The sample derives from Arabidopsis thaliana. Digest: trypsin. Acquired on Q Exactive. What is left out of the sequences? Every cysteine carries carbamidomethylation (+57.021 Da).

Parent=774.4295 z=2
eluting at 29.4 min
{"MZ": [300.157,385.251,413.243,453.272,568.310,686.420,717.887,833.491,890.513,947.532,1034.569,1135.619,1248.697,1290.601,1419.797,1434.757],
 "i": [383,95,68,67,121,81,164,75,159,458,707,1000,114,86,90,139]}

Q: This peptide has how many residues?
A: Length: 15 residues.

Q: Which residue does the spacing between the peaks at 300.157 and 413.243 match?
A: The residue mass of leucine or isoleucine (L/I) is 113.084, which matches the gap of 113.086.

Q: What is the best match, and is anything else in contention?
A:
- IGEITSGGFSPNLKK (prob. 99%)

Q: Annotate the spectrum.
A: 300.16 [b3]; 413.24 [b4]; 568.31 [y11++]; 686.42 [y6]; 717.89 [y14++]; 833.49 [y7]; 890.51 [y8]; 947.53 [y9]; 1034.57 [y10]; 1135.62 [y11]; 1248.70 [y12]; 1434.76 [y14]

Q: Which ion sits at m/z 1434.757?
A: The signal at m/z 1434.757 is annotated y14: the last 14 residues (GEITSGGFSPNLKK), charge 1+.

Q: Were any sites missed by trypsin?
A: Number missed: 1, directly after K14.